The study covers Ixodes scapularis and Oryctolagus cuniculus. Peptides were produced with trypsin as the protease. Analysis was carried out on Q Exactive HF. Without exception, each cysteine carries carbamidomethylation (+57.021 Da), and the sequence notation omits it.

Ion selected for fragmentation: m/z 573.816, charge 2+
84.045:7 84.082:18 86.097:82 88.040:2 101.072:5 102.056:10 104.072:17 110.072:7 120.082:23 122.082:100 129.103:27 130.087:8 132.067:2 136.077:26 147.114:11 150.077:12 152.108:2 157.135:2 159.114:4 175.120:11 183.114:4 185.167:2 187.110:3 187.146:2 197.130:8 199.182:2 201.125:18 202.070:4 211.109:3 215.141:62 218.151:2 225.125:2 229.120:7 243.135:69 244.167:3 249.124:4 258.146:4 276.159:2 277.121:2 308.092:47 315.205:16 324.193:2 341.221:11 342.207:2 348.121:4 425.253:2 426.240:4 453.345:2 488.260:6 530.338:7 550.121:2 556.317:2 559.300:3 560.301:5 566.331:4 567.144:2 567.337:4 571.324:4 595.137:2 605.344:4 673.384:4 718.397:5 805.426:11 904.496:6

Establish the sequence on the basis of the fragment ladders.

For precursor m/z 573.816 and charge 2+: neutral mass 1145.617 Da.

y ladder (C-terminus first), start = water + proton (19.018):
y1 147.114: +128.096 = K
y2 218.151: +71.037 = A
y3 315.205: +97.054 = P
y5 571.324: +256.119 = tentatively Q + Q
y6 718.397: +147.073 = F
y7 805.426: +87.029 = S
y8 904.496: +99.070 = V
Remaining mass between the last y ion and MH+: 242.13 = a gap consistent with E + L/I, or K + N

Here is the b series, read from the N-terminus and starting from a proton (1.007):
b2 243.135: +242.128 = a gap consistent with E + L/I, or K + N
b3 342.207: +99.072 = V

These steps get as far as (242.128 Da)VSF(256.119 Da)PAK, leaving the gaps open.

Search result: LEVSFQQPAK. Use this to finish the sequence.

The gap of 242.128 is LE, calculated 242.127.
The gap of 256.119 is QQ, calculated 256.117.
Its calculated mass is 1145.608 Da, and the precursor gives 1145.617.

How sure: 99%
Fragment assignments:
y1 147.114
y2 218.151
y3 315.205
y5 571.324
y6 718.397
y7 805.426
y8 904.496
b2 243.135
b3 342.207
y1-H2O 129.103
y1-NH3 130.087
y2-NH3 201.125
y4-H2O 425.253
y4-NH3 426.240
b2-H2O 225.125
b3-H2O 324.193
a2 215.141
internal VS-CO 159.114
internal VS 187.110
internal EV-H2O 211.109
internal EV 229.120
immonium E-H2O 84.045
immonium K-NH3 84.082
immonium L/I 86.097
immonium Q 101.072
immonium E 102.056
immonium F 120.082